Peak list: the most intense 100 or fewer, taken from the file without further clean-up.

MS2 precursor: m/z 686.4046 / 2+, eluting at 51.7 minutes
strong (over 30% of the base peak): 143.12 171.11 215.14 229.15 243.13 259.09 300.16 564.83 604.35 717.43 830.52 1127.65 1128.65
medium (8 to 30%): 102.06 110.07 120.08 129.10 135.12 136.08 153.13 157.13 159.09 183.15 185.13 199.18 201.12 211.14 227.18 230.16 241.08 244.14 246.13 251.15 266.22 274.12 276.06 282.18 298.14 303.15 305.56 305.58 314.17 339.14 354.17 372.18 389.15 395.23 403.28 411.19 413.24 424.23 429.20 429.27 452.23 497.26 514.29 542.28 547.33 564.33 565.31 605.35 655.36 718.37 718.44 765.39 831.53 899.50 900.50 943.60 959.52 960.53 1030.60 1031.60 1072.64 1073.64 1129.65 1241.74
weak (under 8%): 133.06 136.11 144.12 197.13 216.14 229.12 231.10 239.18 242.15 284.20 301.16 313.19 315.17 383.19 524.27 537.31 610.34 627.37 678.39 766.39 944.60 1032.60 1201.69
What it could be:
* GLEELLIGGSHLK[Label:13C(6)] (prob. 90%)
Mods: a heavy SILAC label on K13; Calculated monoisotopic mass: 1370.7865 Da; Intensity explained: 44%; Backbone bonds with an ion: 10 of 12; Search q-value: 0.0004; Residues whose order the peaks leave open: G1-L2, G9-S10
Marked peaks:
Imm-E: 102.06
Imm-H: 110.07
y1-H2O: 135.12
y1-NH3: 136.11
a2: 143.12
a2 iso1: 144.12
y1: 153.13
b2: 171.11
y2: 266.22
int(LIG): 284.20
b3: 300.16
b3 iso1: 301.16
int(GGSH): 339.14
int(LEE-H2O): 354.17
int(LEE): 372.18
y3: 403.28
b4-H2O: 411.19
b4: 429.20
a5: 514.29
b5-H2O: 524.27
b5: 542.28
y5: 547.33
y6: 604.35
y6 iso1: 605.35
b12++: 610.34
a6: 627.37
b6: 655.36
y7: 717.43
y7 iso1: 718.44
y8: 830.52
y9: 943.60
y9 iso1: 944.60
y10: 1072.64
y10 iso1: 1073.64
y11: 1201.69

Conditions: The specimen is from Mus musculus. Bone/cartilage: DTT/IAA, 4 M GuHCl, trypsin; plasma and cryomilled skin: urea/SDS extraction, methanol/chloroform precipitation, trypsin; C18 SPE. Nano-LC (50 cm EASY-Spray, 60 min gradient) on Orbitrap Fusion Lumos or Q Exactive HF. Sample details: treatment: pulsed SILAC heavy lysine diet. For digestion, trypsin was used. Fragmentation | HCD.